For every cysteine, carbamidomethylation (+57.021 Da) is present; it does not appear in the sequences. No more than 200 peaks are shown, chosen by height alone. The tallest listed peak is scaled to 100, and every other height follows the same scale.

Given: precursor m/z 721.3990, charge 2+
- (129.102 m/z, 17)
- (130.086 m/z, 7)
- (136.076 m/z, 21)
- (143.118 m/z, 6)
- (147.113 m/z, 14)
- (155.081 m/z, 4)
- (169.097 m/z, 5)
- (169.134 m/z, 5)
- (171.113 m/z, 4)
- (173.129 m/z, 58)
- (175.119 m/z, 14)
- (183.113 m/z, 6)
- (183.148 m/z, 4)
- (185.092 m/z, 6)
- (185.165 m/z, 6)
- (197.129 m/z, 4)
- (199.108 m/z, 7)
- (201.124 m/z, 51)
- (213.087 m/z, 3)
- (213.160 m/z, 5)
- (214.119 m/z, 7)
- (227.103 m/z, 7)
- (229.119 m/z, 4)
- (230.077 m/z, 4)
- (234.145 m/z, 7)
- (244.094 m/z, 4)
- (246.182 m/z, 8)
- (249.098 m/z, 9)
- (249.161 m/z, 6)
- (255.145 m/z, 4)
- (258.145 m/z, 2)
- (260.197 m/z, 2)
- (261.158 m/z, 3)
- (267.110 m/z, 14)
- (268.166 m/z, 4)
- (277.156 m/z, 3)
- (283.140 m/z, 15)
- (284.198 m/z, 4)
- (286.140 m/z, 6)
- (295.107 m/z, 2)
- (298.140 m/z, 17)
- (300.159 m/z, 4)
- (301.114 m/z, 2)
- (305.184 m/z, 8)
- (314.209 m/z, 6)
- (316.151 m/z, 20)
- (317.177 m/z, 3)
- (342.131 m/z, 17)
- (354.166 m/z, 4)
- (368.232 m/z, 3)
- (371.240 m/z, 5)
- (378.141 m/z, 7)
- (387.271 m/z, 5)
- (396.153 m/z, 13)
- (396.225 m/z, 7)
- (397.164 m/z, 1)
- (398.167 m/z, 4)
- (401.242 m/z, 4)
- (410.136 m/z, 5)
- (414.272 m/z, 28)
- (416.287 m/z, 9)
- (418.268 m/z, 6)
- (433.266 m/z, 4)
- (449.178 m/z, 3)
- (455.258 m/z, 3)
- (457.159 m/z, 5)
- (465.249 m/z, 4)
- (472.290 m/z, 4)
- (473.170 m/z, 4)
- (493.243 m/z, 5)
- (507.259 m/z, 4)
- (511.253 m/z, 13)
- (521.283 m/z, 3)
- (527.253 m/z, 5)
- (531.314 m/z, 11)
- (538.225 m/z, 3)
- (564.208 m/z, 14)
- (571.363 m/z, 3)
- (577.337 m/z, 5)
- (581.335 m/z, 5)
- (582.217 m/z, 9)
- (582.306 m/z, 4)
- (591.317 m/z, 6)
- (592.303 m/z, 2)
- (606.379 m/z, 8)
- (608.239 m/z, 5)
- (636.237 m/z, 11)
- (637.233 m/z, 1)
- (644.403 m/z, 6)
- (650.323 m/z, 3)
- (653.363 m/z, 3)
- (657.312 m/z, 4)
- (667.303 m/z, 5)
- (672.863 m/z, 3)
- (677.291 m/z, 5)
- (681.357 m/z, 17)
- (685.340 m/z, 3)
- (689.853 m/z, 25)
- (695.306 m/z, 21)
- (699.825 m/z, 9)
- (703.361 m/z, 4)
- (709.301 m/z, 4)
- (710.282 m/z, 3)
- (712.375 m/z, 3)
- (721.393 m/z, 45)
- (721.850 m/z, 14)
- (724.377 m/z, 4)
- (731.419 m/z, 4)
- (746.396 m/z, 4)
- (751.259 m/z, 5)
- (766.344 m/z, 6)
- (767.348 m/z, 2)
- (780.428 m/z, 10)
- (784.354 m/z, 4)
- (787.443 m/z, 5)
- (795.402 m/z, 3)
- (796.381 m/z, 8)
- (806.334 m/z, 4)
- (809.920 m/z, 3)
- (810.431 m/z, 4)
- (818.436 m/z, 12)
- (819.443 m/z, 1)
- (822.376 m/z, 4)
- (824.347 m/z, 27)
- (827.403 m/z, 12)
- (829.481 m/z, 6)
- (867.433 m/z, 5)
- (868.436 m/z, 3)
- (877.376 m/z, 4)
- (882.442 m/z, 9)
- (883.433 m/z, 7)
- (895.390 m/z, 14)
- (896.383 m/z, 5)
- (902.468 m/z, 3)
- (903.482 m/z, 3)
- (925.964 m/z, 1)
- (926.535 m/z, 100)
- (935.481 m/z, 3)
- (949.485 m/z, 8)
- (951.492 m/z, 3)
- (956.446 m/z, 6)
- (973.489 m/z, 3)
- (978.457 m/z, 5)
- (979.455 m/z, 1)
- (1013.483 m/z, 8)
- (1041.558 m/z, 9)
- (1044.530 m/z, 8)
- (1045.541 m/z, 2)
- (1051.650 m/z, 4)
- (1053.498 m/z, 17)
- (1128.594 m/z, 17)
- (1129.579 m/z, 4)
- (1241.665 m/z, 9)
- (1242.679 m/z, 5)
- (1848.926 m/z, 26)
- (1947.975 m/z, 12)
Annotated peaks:
m/z 147.11: y1
m/z 246.18: y2
m/z 416.29: y4
m/z 531.31: y5
m/z 644.40: y6
m/z 829.48: y8
m/z 926.54: y9
m/z 1041.56: y10
m/z 521.28: y10++
m/z 1128.59: y11
m/z 1241.67: y12
m/z 201.12: b2
m/z 314.21: b3
m/z 401.24: b4
m/z 129.10: y1-H2O
m/z 130.09: y1-NH3
m/z 455.26: y9-NH3++
m/z 183.11: b2-H2O
m/z 173.13: a2
m/z 283.14: internal-PGQ
m/z 286.14: internal-DAV
m/z 396.23: internal-PGQI
m/z 398.17: internal-DPGQ
m/z 511.25: internal-PGQID
Rank 1: SIISDPGQIDAVVK (secure, 99%)
PTMs: none
Elemental formula: C63H108N16O22
Mass error: +0.7 ppm
Share of listed intensity explained: 30%
Cleavages seen: 10 of 13
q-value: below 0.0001
From protein: Dynein heavy chain tail domain-containing protein (g.2853, A0A1B6EJ70)
Precursor neutral mass: 1440.783 Da
Probably mixed in: LSDLMSAM[+15.9949]YPGLK, 2+, precursor 721.36. Ions: y2 260.20, b3 316.15, y4 414.27, y5 577.34, y8 882.44, y9 1013.48

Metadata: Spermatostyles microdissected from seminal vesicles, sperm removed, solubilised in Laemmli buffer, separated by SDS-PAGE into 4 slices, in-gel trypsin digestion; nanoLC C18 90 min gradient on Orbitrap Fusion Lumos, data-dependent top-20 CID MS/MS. Conditions of this sample: organism: Cuerna striata; material: spermatostyles (pooled from several males); extract: SDS-PAGE gel slice, in-gel tryptic digest; fraction: gel slice 2. Cleavage enzyme: trypsin. The mass spectrometer was Orbitrap Fusion Lumos.